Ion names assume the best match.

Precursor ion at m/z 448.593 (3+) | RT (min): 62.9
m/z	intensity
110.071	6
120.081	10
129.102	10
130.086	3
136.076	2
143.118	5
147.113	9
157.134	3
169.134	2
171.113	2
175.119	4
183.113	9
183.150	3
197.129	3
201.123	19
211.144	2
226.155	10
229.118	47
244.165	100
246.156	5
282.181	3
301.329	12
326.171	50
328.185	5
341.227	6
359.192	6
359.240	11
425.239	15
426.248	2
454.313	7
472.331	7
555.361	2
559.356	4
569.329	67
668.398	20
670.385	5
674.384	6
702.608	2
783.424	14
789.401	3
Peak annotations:
y3: 359.240
b4: 454.313
b3: 341.227
y6: 674.384
y2: 246.156
b6: 670.385
y1: 175.119
y5: 559.356
b5: 555.361
Candidate: RIALTDN(+0.98)SLIAR [90%]
Mods: deamidation on N7
Formula: C57H102N18O19
Backbone bonds with an ion: 8 of 11
Organism: Mus musculus
Residues whose order the peaks leave open: R1-A3, S8-L9

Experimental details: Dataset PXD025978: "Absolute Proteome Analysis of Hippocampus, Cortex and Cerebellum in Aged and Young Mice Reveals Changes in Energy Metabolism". The sample material stems from Mus musculus. Experimental condition: strain: C57BL/10J; extract: SDS lysate, MED FASP LysC and trypsin digest. The digest was prepared with trypsin. Acquisition details: instrument Q Exactive HF, fragmentation HCD.